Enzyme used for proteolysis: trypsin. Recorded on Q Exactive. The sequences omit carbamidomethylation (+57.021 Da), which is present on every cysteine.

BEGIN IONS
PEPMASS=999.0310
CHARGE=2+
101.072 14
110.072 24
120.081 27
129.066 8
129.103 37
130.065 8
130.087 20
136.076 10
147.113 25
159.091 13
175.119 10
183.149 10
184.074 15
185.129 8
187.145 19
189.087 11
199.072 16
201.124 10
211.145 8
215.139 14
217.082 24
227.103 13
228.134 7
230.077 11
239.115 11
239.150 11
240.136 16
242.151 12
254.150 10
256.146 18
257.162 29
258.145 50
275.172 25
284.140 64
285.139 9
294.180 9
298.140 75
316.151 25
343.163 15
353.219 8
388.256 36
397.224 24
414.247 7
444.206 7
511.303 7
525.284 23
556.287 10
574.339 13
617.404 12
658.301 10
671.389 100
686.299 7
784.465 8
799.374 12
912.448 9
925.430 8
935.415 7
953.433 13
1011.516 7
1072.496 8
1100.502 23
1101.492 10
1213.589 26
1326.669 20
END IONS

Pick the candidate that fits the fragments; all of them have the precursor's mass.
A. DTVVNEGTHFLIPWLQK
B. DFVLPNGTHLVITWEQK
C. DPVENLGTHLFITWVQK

A - DTVVNEGTHFLIPWLQK. Matched b and y ions by option: 13 for A, 2 for B and 2 for C.

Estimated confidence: almost certain, 99%
Explained peaks:
101.072: imm. Q
110.072: imm. H
120.081: imm. F
129.103: y(1)-H2O+
130.087: y(1)-NH3+
147.113: y(1)+
159.091: imm. W
183.149: internal-IP-CO
189.087: a(2)+
199.072: b(2)-H2O+
201.124: internal-TV
211.145: internal-IP
217.082: b(2)+
239.115: internal-TH
242.151: internal-LQ
256.146: internal-PW-CO
257.162: y(2)-H2O+
258.145: y(2)-NH3+
275.172: y(2)+
284.140: internal-PW
298.140: b(3)-H2O+
316.151: b(3)+
343.163: internal-VNE
388.256: y(3)+
397.224: internal-IPW
511.303: internal-HFLI
525.284: internal-PWLQ
574.339: y(4)+
658.301: b(6)+
671.389: y(5)+
784.465: y(6)+
935.415: b(9)-H2O+
953.433: b(9)+
1100.502: b(10)+
1213.589: b(11)+
1326.669: b(12)+